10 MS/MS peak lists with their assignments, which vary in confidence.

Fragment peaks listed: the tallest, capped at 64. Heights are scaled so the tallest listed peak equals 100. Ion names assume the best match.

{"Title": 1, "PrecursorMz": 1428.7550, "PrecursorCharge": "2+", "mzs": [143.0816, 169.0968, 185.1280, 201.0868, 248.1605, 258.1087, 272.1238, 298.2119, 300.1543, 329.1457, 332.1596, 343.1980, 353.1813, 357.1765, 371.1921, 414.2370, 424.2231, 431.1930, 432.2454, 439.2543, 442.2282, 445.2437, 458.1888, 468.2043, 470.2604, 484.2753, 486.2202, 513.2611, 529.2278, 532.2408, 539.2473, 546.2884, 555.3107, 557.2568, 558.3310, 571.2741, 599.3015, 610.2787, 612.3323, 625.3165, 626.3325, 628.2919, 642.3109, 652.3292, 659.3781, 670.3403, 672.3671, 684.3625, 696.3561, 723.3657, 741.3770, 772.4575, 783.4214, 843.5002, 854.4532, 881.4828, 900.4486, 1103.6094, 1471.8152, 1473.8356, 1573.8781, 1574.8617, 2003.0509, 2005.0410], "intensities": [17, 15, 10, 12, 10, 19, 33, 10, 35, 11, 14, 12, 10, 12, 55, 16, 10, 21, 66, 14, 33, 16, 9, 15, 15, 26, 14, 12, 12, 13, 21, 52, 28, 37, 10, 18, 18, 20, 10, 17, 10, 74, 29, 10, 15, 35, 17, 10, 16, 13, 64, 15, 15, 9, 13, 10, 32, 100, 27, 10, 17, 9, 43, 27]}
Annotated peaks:
248.1605 → y2 +TK
432.2454 → y4 +PS
546.2884 → y5 +N
659.3781 → y6 +I
772.4575 → y7 +L
843.5002 → y8 +A
1103.6094 → y10 +PY
1471.8152 → y14
2003.0509 → y19
143.0816 → b2 +AA
272.1238 → b3 +E
371.1921 → b4 +V
442.2282 → b5 +A
557.2568 → b6 +D
628.2919 → b7 +A
741.3770 → b8 +L
414.2370 → y4-H2O
353.1813 → b4-H2O
424.2231 → b5-H2O
539.2473 → b6-H2O
610.2787 → b7-H2O
723.3657 → b8-H2O
343.1980 → a4
169.0968 → internal PA
185.1280 → internal AL
201.0868 → internal AE
258.1087 → internal ADA
298.2119 → internal ALL
300.1543 → internal AEV
332.1596 → internal PYA
357.1765 → internal VADA
431.1930 → internal PAFD
445.2437 → internal LPYA
532.2408 → internal PAFDT
558.3310 → internal PYALI
672.3671 → internal PYALIN
Assignment: AAEVADALLPAFDTPTGLPYALINPSTK
Posterior probability: 99%
Modified residues: none | Backbone bonds with an ion: 16 of 27

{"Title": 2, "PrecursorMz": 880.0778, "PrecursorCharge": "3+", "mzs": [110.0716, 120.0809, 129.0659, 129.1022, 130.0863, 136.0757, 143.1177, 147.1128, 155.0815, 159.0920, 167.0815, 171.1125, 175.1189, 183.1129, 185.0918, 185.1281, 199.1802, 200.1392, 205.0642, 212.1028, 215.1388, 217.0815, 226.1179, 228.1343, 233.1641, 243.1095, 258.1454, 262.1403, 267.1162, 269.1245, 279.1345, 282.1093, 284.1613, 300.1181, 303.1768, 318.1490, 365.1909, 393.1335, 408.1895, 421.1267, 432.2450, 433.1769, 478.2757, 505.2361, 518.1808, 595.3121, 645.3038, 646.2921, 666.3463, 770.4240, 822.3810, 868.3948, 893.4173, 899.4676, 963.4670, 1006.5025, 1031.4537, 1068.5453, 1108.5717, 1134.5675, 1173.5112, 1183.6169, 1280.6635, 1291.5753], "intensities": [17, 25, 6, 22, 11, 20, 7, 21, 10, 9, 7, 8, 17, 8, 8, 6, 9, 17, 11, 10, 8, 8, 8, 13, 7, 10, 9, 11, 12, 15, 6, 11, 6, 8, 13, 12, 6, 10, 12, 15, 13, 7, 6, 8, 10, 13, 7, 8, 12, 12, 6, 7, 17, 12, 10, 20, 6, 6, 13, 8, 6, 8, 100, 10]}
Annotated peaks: no ion series assigned
Assignment: no peptide assigned

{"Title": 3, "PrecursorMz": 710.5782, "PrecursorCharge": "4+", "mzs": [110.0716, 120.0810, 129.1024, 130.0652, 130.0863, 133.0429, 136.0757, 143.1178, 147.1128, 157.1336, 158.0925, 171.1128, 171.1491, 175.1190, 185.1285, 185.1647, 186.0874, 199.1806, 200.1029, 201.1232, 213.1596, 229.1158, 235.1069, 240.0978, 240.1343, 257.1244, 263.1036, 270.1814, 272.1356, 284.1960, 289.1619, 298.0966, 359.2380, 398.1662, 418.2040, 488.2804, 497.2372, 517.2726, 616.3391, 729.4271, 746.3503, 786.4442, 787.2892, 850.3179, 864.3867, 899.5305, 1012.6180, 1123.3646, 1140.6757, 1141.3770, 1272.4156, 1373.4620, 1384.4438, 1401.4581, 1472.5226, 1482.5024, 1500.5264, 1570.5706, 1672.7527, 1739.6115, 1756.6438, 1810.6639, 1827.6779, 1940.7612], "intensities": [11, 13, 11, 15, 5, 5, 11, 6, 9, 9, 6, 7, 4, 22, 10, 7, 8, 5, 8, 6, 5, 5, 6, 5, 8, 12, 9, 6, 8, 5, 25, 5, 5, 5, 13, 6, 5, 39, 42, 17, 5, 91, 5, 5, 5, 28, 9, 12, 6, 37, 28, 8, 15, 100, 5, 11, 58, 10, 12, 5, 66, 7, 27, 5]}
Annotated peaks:
175.1190 → y1 +R
289.1619 → y2 +N
418.2040 → y3 +E
517.2726 → y4 +V
616.3391 → y5 +V
729.4271 → y6 +L
786.4442 → y7 +G
899.5305 → y8 +L
1012.6180 → y9 +L
1140.6757 → y11 +GA
298.0966 → b2 +HC[Carbamidomethyl]
1141.3770 → b9
1272.4156 → b10 +M
1401.4581 → b11 +E
1500.5264 → b12 +V
850.3179 → b14^2+ +AQ
1756.6438 → b15 +G
1827.6779 → b16 +A
1940.7612 → b17 +L
158.0925 → y1-NH3
272.1356 → y2-NH3
1123.3646 → b9-H2O
1384.4438 → b11-NH3
1739.6115 → b15-NH3
1810.6639 → b16-NH3
1373.4620 → a11
143.1178 → internal VA-CO
157.1336 → internal AL-CO
171.1128 → internal VA
185.1285 → internal AL
185.1647 → internal LV-CO
186.0874 → internal QG
200.1029 → internal AQ
201.1232 → internal EV-CO
213.1596 → internal LV
229.1158 → internal EV
257.1244 → internal AQG
270.1814 → internal GLV
284.1960 → internal LLG
110.0716 → immonium H
133.0429 → immonium C(cam)
Assignment: HC[Carbamidomethyl]HEESC[Carbamidomethyl]SNMEVAQGALLGLVVENR
Posterior probability: 99%
Modified residues: carbamidomethylation on C2 and carbamidomethylation on C7 | Backbone bonds with an ion: 16 of 24

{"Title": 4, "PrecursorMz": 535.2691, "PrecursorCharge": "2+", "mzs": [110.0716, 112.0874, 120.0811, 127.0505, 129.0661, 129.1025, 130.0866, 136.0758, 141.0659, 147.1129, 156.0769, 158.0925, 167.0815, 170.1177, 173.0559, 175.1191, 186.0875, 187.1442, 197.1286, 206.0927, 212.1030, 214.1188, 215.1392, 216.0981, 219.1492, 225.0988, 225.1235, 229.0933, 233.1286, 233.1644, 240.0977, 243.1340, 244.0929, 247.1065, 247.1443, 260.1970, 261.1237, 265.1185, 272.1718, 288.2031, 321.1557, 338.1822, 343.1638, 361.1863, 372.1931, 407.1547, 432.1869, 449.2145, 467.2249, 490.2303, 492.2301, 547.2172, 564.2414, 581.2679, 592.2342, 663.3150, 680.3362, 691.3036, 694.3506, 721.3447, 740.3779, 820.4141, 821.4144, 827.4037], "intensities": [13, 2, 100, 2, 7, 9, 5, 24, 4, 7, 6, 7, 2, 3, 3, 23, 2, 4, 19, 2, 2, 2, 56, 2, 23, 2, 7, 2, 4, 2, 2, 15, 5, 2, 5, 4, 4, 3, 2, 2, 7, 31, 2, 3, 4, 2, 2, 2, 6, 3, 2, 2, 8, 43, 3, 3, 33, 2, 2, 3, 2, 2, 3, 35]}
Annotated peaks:
175.1191 → y1 +R
338.1822 → y2 +Y
467.2249 → y3 +E
581.2679 → y4 +N
680.3362 → y5 +V
827.4037 → y6 +F
243.1340 → b2 +EL
158.0925 → y1-NH3
321.1557 → y2-NH3
449.2145 → y3-H2O
564.2414 → y4-NH3
663.3150 → y5-NH3
225.1235 → b2-H2O
372.1931 → b3-H2O
215.1392 → a2
214.1188 → internal VN
216.0981 → internal NE-CO
219.1492 → internal FV-CO
244.0929 → internal NE
247.1443 → internal FV
343.1638 → internal VNE
361.1863 → internal FVN
407.1547 → internal NEY
490.2303 → internal FVNE
112.0874 → immonium R-NH3
120.0811 → immonium F
136.0758 → immonium Y
Assignment: ELFVNEYR
Posterior probability: 98%
Modified residues: none | Backbone bonds with an ion: 6 of 7

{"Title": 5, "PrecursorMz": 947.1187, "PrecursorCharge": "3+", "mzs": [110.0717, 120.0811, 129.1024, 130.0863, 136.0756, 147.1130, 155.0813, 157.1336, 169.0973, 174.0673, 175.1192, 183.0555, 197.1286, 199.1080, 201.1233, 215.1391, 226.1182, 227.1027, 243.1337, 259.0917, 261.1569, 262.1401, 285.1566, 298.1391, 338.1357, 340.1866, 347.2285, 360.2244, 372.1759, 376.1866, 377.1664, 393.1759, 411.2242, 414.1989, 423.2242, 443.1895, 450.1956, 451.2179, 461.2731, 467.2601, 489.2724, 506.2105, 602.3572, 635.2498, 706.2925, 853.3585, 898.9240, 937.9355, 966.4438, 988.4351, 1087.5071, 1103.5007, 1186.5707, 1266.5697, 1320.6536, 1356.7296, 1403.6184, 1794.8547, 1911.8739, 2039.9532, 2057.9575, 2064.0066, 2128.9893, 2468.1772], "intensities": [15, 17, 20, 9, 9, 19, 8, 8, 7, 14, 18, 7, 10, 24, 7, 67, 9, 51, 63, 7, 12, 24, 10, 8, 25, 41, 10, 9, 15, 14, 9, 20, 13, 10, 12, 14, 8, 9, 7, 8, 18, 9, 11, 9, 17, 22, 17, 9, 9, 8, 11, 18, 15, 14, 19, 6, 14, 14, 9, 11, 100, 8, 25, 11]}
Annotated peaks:
147.1130 → y1 +K
262.1401 → y2 +D
377.1664 → y3 +D
506.2105 → y4 +E
635.2498 → y5 +E
706.2925 → y6 +A
853.3585 → y7 +F
966.4438 → y8 +L
1103.5007 → y9 +H
1266.5697 → y10 +Y
1403.6184 → y11 +H
2057.9575 → y17
2128.9893 → y18 +A
2468.1772 → y21 +PEL
243.1337 → b2 +LE
372.1759 → b3 +E
129.1024 → y1-H2O
130.0863 → y1-NH3
2039.9532 → y17-H2O
451.2179 → b4-H2O
215.1391 → a2
169.0973 → internal AP
199.1080 → internal EP-CO
227.1027 → internal EP
259.0917 → internal EE
340.1866 → internal PEL
411.2242 → internal PELA
414.1989 → internal PSTQ
110.0717 → immonium H
120.0811 → immonium F
136.0756 → immonium Y
Assignment: LEEPELAPSTQLQHYHLFAEEDDK
Posterior probability: 99%
Modified residues: none | Backbone bonds with an ion: 15 of 23

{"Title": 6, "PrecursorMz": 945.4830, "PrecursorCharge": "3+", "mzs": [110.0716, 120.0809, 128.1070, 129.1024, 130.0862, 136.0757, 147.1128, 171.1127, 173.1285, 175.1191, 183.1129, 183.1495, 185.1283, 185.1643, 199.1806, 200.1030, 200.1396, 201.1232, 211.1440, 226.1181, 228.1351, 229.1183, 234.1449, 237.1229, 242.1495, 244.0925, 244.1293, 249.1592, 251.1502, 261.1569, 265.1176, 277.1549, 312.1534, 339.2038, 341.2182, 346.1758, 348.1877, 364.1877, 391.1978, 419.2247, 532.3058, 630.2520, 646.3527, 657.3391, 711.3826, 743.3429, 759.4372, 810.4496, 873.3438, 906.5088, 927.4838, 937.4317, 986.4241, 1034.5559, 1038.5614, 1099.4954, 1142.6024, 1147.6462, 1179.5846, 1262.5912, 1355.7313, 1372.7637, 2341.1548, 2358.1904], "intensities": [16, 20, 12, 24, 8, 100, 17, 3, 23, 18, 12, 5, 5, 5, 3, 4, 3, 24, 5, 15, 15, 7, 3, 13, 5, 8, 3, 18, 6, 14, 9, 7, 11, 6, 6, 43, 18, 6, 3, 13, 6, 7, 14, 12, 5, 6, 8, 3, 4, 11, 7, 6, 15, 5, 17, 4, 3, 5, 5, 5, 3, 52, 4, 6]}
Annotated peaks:
147.1128 → y1 +K
261.1569 → y2 +N
348.1877 → y3 +S
419.2247 → y4 +A
532.3058 → y5 +L
646.3527 → y6 +N
759.4372 → y7 +L
906.5088 → y8 +F
1034.5559 → y9 +Q
1147.6462 → y10 +L
1372.7637 → y12 +PQ
2358.1904 → y20
1179.5846 → y20^2+
201.1232 → b2 +VT
364.1877 → b3 +Y
129.1024 → y1-H2O
130.0862 → y1-NH3
244.1293 → y2-NH3
1355.7313 → y12-NH3
2341.1548 → y20-NH3
183.1129 → b2-H2O
346.1758 → b3-H2O
173.1285 → a2
183.1495 → internal LP-CO
185.1283 → internal LA
200.1396 → internal LN-CO
211.1440 → internal LP
226.1181 → internal PQ
228.1351 → internal LN
237.1229 → internal TY-CO
242.1495 → internal QL
244.0925 → internal NE
249.1592 → internal YL-CO
251.1502 → internal HL
265.1176 → internal TY
277.1549 → internal YL
339.2038 → internal LPQ
341.2182 → internal LNL
391.1978 → internal YLN
110.0716 → immonium H
120.0809 → immonium F
136.0757 → immonium Y
Assignment: VTYLNEDTFEHLPQLQFLNLASNK
Posterior probability: 99%
Modified residues: none | Backbone bonds with an ion: 14 of 23

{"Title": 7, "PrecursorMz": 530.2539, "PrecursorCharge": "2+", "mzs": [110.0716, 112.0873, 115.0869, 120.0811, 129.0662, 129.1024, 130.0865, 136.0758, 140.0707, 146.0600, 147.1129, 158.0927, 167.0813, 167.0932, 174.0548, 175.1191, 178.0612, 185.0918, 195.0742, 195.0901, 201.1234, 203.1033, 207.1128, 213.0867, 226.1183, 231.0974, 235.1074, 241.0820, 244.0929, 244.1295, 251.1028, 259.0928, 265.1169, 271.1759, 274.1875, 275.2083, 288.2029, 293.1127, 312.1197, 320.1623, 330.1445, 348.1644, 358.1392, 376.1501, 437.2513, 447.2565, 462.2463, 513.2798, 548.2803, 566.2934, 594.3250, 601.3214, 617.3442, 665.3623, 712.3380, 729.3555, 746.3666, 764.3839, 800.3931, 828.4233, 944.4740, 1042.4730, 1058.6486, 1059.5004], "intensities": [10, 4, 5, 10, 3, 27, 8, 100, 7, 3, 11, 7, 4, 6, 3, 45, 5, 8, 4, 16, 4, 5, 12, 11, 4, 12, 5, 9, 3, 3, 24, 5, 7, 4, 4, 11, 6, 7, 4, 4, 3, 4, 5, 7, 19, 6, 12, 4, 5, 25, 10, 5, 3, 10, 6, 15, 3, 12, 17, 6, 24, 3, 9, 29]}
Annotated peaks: no ion series assigned
Assignment: none found

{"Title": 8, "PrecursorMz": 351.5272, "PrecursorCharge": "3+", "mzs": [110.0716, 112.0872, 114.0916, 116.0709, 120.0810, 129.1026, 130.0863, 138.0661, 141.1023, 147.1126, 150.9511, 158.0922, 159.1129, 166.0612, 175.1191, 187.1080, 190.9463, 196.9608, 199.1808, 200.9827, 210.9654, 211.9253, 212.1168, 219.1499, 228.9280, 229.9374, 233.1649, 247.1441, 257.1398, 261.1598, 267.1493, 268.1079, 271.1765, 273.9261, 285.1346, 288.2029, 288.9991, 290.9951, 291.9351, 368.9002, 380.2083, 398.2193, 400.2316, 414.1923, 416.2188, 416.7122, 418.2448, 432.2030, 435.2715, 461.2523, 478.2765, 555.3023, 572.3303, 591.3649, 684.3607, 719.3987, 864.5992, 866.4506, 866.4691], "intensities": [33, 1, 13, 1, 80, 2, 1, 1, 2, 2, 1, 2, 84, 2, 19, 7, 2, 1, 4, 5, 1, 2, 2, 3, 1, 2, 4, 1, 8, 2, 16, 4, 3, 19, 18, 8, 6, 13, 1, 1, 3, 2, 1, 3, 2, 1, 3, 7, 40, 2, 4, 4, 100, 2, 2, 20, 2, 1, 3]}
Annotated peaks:
175.1191 → y1 +R
288.2029 → y2 +I
435.2715 → y3 +F
572.3303 → y4 +H
719.3987 → y5 +F
866.4691 → y6 +F
187.1080 → b2 +SV
158.0922 → y1-NH3
271.1765 → y2-NH3
418.2448 → y3-NH3
555.3023 → y4-NH3
159.1129 → a2
219.1499 → internal VF-CO
233.1649 → internal FI-CO
247.1441 → internal VF
257.1398 → internal FH-CO
261.1598 → internal FI
285.1346 → internal FH
398.2193 → internal HFI
432.2030 → internal FFH
110.0716 → immonium H
112.0872 → immonium R-NH3
120.0810 → immonium F
Assignment: SVFFHFIR
Posterior probability: 98%
Modified residues: none | Backbone bonds with an ion: 6 of 7

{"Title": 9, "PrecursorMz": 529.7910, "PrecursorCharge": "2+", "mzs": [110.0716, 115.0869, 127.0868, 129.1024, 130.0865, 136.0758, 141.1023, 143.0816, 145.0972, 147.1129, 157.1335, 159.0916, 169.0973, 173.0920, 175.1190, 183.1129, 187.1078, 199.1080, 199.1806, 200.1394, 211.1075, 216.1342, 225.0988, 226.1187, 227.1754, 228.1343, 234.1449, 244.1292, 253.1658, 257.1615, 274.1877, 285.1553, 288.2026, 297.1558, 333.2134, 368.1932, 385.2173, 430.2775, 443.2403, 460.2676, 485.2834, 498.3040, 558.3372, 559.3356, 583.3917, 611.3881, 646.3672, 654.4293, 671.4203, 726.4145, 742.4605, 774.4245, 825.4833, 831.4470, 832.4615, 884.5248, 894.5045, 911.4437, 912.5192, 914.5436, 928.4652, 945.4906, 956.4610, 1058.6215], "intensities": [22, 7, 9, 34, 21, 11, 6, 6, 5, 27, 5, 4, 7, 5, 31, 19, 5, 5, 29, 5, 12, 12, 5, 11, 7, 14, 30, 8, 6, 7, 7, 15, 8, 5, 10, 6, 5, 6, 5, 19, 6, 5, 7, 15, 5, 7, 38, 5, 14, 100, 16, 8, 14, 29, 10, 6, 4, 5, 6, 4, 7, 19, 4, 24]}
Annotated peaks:
175.1190 → y1 +R
274.1877 → y2 +V
460.2676 → y3 +W
559.3356 → y4 +V
646.3672 → y5 +S
774.4245 → y6 +Q
831.4470 → y7 +G
945.4906 → y8 +N
228.1343 → b2 +LN
285.1553 → b3 +G
443.2403 → y3-NH3
928.4652 → y8-NH3
211.1075 → b2-NH3
200.1394 → a2
257.1615 → a3
159.0916 → immonium W
Assignment: LNGQSVWVR
Posterior probability: 99%
Modified residues: none | Backbone bonds with an ion: 8 of 8

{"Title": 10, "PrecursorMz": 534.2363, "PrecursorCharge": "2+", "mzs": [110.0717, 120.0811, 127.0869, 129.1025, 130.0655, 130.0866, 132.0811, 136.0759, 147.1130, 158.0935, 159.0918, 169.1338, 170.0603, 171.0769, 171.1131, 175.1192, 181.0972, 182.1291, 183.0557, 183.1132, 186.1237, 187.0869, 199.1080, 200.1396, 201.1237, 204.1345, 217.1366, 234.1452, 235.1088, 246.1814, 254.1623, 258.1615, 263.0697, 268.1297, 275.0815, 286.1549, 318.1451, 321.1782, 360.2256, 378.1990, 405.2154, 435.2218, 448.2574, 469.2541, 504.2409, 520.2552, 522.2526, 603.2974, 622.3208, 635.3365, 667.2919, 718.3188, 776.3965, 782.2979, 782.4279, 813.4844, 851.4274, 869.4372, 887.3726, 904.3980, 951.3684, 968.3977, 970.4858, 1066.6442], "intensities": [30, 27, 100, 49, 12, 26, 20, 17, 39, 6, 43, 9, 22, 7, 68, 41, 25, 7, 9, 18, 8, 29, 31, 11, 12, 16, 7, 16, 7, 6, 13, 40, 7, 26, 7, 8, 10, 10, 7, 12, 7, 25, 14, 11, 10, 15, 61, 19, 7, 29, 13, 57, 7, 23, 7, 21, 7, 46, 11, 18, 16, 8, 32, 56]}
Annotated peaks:
147.1130 → y1 +K
246.1814 → y2 +V
360.2256 → y3 +N
520.2552 → y4 +C[Carbamidomethyl]
667.2919 → y5 +M[Oxidation]
968.3977 → y7 +WD
286.1549 → b2 +VW
129.1025 → y1-H2O
130.0866 → y1-NH3
718.3188 → y6-CH4SO
904.3980 → y7-CH4SO
951.3684 → y7-NH3
258.1615 → a2
159.0918 → immonium W
Assignment: VWDM[Oxidation]C[Carbamidomethyl]NVK
Posterior probability: 98%
Modified residues: oxidation on M4 and carbamidomethylation on C5 | Backbone bonds with an ion: 7 of 7

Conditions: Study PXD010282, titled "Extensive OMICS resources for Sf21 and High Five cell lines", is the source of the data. Organisms in this study: Spodoptera frugiperda and Trichoplusia ni. Proteolytic enzyme: trypsin. Peaks come from MaxQuant's processed lists, in which most multiply charged fragments are given as 1+.